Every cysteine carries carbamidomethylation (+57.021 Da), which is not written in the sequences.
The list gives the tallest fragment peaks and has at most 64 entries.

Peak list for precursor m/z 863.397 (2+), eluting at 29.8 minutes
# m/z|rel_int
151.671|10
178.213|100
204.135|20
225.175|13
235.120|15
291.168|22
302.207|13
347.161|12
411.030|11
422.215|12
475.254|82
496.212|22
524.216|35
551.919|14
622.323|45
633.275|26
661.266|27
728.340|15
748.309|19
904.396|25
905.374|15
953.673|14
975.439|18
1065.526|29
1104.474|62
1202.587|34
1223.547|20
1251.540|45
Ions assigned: 204.135 [y(2) +GK], 291.168 [y(3) +S], 475.254 [y(5) +PS], 622.323 [y(6) +F], 1065.526 [y(11)], 1202.587 [y(12) +H], 524.216 [b(5)], 661.266 [b(6) +H], 748.309 [b(7) +S], 904.396 [b(9) +GV], 975.439 [b(10) +A], 1104.474 [b(11) +E], 1251.540 [b(12) +F], 633.275 [a(6)], 1223.547 [a(12)]
Top candidate: [Glu->pyro-Glu]-ETSSHHSGVAEFPSSGK
Estimated probability: 0.75
Not ruled out: none close

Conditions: Organism(s): Macaca mulatta. Sample details: material: depleted plasma; health: cortical injury of primary motor cortex; time: 14 days after injury (before second infusion). Peptides were generated by digestion with trypsin. Instrument = Orbitrap Fusion Lumos; fragmentation = HCD.